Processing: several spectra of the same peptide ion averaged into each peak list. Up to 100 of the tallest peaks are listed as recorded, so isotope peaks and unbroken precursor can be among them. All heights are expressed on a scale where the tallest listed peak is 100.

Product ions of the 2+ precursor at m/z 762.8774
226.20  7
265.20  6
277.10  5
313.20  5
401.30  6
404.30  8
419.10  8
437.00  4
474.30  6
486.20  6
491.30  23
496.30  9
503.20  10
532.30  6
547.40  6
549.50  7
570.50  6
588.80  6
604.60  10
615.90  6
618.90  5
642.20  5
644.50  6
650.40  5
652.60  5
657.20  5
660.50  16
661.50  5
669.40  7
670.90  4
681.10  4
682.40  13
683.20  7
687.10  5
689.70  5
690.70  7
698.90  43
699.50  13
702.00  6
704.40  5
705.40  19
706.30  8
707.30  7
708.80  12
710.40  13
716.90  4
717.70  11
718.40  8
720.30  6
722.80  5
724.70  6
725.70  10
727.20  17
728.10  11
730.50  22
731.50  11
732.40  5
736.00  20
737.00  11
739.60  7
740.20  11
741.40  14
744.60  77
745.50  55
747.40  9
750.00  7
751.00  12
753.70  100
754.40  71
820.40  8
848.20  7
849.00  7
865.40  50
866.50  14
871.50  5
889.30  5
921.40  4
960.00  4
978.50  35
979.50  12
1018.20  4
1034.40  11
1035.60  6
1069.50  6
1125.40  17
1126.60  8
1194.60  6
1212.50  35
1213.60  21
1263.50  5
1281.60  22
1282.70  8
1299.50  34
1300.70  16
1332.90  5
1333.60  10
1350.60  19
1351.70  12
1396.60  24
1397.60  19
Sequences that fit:
1. KPSSFIC(+57.02)TISNDR, 0.99
Theoretical neutral mass: 1523.7402 Da; Share of listed intensity explained: 47%
Labelled peaks: 226.20 is b2; 313.20 is b3; 404.30 is y3; 491.30 is y4; 547.40 is b5; 650.40 is y11^2; 660.50 is b6; 661.50 is b6 M+1; 698.90 is y12^2; 705.40 is y6; 706.30 is y6 M+1; 753.70 is p-H2O^2; 820.40 is b7; 865.40 is y7; 866.50 is y7 M+1; 921.40 is b8; 978.50 is y8; 979.50 is y8 M+1; 1034.40 is b9; 1035.60 is b9 M+1; 1125.40 is y9; 1126.60 is y9 M+1; 1194.60 is y10-H2O; 1212.50 is y10; 1213.60 is y10 M+1; 1281.60 is y11-H2O; 1299.50 is y11; 1300.70 is y11 M+1; 1333.60 is b12-NH3; 1350.60 is b12; 1351.70 is b12 M+1; 1396.60 is y12; 1397.60 is y12 M+1

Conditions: organism=Schizosaccharomyces pombe. Precursor fragmentation: CID. Low-resolution MS/MS; allow 0.5 m/z on fragment masses.